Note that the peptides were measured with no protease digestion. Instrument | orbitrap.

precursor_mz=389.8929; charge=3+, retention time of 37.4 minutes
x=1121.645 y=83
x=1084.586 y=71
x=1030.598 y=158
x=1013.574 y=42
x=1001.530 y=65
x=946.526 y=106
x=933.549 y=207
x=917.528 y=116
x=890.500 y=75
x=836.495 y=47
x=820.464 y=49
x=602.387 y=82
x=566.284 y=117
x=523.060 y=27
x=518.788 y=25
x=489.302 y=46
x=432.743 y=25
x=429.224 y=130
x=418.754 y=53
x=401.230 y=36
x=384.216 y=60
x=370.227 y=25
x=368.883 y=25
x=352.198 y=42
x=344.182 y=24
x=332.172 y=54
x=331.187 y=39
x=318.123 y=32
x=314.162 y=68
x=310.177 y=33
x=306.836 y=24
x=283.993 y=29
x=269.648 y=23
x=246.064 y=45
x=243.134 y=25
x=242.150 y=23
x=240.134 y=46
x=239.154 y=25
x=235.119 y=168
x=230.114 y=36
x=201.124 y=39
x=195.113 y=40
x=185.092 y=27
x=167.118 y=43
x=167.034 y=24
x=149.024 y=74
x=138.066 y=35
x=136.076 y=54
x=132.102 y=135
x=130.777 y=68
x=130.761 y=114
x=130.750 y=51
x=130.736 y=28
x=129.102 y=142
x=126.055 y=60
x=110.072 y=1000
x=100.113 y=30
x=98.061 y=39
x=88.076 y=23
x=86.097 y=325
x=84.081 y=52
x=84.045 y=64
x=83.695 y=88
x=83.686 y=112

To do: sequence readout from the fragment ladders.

Charge 3+ and m/z 389.8929 put the neutral mass of the precursor at 1166.657 Da.

y series (read from the C-terminus; start 19.018, water plus a proton):
y1 132.102: +113.084 = L/I
y ion 489.302: +357.200 = a gap, not read here
y ion 602.387: +113.085 = L/I
y ion 836.495: +234.108 = a gap (could be A + Y, or F + S, or H + P, in either order)
y ion 933.549: +97.054 = P
y ion 1030.598: +97.049 = P
MH+ exceeds the last y ion by 137.07, corresponding to H

b ions in order from the N-terminus, measured from a proton (1.007):
b2 235.119: +234.112 = a gap (could be A + Y, or F + S, or H + P, in either order)
b3 332.172: +97.053 = P
b4 429.224: +97.052 = P
b5 566.284: +137.060 = H

Reading, N- to C-terminus: HPPPHL[gap 357.200]L (unresolved stretches are given as masses). L stands for leucine or isoleucine, which have the same mass.

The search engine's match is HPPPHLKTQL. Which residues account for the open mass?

357.200 Da is KTQ, whose residues add up to 357.201.
Its calculated mass is 1166.656 Da, and the precursor gives 1166.657.

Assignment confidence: near certain
Fragment annotation:
mz,ion
84.05,imm(Q-NH3)
84.08,imm(K-NH3)
86.10,imm(L/I)
110.07,imm(H)
132.10,y1
167.12,int PP-CO
195.11,int PP
230.11,int TQ
235.12,b2
242.15,y2-H2O
243.13,y2-NH3
314.16,b3-H2O
331.19,b6-H2O^2
332.17,b3
344.18,y3-NH3
370.23,y6^2
384.22,prec-NH3^3
401.23,a4
418.75,y7^2
429.22,b4
489.30,y4
518.79,b9^2
566.28,b5
602.39,y5
836.50,y7
890.50,b8-H2O
933.55,y8
1013.57,y9-NH3
1030.60,y9